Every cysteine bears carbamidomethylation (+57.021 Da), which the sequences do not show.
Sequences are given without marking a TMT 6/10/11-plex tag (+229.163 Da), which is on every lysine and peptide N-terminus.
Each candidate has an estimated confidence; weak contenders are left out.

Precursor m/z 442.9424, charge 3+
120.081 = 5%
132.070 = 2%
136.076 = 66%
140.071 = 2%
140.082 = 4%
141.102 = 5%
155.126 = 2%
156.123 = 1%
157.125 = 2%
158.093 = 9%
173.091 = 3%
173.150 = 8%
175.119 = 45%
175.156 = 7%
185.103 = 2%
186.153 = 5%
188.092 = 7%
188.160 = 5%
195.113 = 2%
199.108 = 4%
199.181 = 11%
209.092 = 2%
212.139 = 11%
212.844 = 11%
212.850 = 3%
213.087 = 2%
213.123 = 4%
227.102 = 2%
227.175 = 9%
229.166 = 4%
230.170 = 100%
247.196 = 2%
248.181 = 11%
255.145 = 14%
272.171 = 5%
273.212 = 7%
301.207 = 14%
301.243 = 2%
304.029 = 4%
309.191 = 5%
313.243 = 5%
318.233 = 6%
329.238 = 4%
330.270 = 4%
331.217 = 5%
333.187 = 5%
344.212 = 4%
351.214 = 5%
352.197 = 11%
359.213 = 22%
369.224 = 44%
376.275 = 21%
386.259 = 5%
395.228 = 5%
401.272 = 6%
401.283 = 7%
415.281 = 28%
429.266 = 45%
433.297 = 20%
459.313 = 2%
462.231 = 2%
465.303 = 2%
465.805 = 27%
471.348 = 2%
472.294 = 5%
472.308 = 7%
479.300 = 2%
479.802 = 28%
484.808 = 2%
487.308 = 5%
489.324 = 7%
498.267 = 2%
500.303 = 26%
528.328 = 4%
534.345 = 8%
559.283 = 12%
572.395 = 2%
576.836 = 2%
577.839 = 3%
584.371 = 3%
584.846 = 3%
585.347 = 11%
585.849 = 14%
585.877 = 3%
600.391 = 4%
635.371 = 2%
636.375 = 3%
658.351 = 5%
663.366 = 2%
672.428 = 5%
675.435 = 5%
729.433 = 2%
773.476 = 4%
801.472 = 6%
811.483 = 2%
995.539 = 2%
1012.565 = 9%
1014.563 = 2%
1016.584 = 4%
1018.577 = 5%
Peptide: ELKEPPR, probability 99%
Mods: only the fixed ones
Monoisotopic mass: 1325.8073 Da
Share of listed intensity explained: 37%
Bonds covered: 6 of 6
Species: Mus musculus
Observed mass: 1325.805 Da
Residues the ladder does not order: none
Labelled peaks: {"y1-NH3": 158.093, "y1": 175.119, "intact tag": 230.170, "y2-NH3": 255.145, "y2": 272.171, "a1": 331.217, "y3-H2O": 351.214, "y3-NH3": 352.197, "b1": 359.213, "y3": 369.224, "b3++": 415.281, "b2": 472.294, "b4++": 479.802, "y6++": 484.808, "y4": 498.267, "b5++": 528.328, "int. LKE": 600.391}

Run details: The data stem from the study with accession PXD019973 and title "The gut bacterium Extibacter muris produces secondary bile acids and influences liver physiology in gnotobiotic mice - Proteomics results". The sample was prepared from Mus musculus. The sample: material: liver. Proteolysis: trypsin. The instrument in this experiment was Q Exactive HF.